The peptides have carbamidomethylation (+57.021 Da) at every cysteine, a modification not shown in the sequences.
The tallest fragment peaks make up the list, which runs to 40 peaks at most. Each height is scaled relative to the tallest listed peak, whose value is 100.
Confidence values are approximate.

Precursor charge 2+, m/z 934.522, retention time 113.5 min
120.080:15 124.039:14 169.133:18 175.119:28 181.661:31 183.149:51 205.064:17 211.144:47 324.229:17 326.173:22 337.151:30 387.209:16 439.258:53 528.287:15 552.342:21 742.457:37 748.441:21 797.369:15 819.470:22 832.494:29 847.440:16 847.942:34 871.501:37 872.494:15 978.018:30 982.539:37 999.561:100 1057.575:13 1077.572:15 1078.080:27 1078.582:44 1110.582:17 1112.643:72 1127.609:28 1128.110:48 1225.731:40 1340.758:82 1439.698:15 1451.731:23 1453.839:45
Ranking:
1) GM[Oxidation]PLLDLIQEGNLGLIR (0.99)
Species: Mycobacterium tuberculosis
Peaks accounted for:
y9 999.561
y12 1340.758
y10 1112.643
int PLLD 439.258
int PL-CO 183.149
int PL 211.144
y13 1453.839
y11 1225.731
y8 871.501
y7 742.457
y9-NH3 982.539
y15++ 832.494
y1 175.119
int PLLDL 552.342
b2 205.064
int PLL 324.229
b5 528.287

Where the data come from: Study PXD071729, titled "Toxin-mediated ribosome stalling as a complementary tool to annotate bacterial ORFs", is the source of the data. The sample derives from Mycobacterium tuberculosis H37Rv. The protein sample was treated with trypsin for digestion. Instrument: Orbitrap Eclipse.